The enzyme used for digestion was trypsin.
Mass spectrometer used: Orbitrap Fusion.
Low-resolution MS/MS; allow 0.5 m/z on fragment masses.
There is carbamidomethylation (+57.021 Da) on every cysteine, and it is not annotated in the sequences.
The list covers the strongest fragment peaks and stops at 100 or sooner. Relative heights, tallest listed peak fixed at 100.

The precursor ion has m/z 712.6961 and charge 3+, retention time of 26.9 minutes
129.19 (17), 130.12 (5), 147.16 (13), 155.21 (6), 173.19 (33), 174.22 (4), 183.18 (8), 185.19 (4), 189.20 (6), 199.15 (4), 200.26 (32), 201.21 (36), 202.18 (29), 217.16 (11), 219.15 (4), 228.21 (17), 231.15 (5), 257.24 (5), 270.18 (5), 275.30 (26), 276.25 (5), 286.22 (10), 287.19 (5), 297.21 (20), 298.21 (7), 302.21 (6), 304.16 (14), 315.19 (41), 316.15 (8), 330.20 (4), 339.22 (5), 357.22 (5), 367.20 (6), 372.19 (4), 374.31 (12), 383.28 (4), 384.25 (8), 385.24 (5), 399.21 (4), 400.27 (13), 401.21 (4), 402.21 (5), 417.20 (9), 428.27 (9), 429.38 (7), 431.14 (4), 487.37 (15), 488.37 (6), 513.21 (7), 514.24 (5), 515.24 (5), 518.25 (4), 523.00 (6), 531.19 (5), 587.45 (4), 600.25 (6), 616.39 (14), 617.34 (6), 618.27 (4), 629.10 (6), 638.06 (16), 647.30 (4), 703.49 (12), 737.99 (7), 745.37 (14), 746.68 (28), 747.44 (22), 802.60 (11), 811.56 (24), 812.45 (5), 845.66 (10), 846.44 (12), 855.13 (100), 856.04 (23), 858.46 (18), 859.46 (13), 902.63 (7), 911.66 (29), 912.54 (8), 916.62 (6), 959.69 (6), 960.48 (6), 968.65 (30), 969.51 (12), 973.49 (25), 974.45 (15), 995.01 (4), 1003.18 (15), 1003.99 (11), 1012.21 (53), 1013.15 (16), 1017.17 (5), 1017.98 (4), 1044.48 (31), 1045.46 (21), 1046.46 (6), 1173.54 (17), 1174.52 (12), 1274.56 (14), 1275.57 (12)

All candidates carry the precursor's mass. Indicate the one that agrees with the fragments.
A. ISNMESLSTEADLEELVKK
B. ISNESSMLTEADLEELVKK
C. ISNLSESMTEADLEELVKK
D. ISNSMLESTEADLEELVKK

C fits best.

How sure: 0.99
Fragment matches: y1 = 147.16, a2 = 173.19, b2 = 201.21, y2 = 275.30, b3-H2O = 297.21, b3 = 315.19, y3 = 374.31, a4 = 400.27, b4 = 428.27, y4 = 487.37, y4 isotope = 488.37, y9++ = 523.00, y10++ = 587.45, y5 = 616.39, y5 isotope = 617.34, y11++ = 638.06, y12++ = 703.49, y6 = 745.37, y13++ = 746.68, y14++ = 811.56, y15++ = 855.13, y7 = 858.46, y7 isotope = 859.46, y16++ = 911.66, y17++ = 968.65, y8 = 973.49, y8 isotope = 974.45, y18-H2O++ = 1003.18, y18++ = 1012.21, y9 = 1044.48, y9 isotope = 1045.46, y10 = 1173.54, y10 isotope = 1174.52, y11 = 1274.56, y11 isotope = 1275.57